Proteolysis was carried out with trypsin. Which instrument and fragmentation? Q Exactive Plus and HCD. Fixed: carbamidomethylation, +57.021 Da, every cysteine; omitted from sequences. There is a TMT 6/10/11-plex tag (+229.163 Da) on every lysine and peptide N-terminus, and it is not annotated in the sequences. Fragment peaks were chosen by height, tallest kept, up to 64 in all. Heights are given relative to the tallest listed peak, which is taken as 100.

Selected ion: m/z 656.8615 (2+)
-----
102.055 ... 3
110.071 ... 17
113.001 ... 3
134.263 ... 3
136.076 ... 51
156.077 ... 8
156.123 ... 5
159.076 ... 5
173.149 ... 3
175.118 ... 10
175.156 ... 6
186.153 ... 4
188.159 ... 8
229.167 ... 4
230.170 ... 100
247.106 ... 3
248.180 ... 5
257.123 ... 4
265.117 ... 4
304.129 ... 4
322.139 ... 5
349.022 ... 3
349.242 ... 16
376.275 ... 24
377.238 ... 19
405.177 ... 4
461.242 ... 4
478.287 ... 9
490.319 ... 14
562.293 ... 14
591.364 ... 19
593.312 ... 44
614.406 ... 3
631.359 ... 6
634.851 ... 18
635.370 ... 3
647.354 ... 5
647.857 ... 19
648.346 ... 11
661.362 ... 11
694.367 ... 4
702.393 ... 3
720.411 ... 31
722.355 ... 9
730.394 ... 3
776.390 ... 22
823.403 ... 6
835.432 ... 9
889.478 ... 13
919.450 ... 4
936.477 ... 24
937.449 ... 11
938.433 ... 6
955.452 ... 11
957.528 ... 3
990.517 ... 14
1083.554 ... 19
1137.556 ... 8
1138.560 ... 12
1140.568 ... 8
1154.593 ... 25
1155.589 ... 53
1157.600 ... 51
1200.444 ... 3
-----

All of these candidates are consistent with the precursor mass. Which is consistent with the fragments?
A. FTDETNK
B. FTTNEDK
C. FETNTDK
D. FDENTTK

Chosen: A (FTDETNK). Tally of matched b and y ions: 12 for A, 6 for B, 4 for C and 4 for D.

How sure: confident
What each peak is: {"102.055": "E immonium", "230.170": "tag ion", "349.242": "a1", "376.275": "y1", "377.238": "b1", "478.287": "b2", "490.319": "y2", "591.364": "y3", "593.312": "b3", "647.857": "p-H2O(2+)", "648.346": "p-NH3(2+)", "702.393": "y4-H2O", "720.411": "y4", "722.355": "b4", "823.403": "b5", "835.432": "y5", "936.477": "y6", "937.449": "b6"}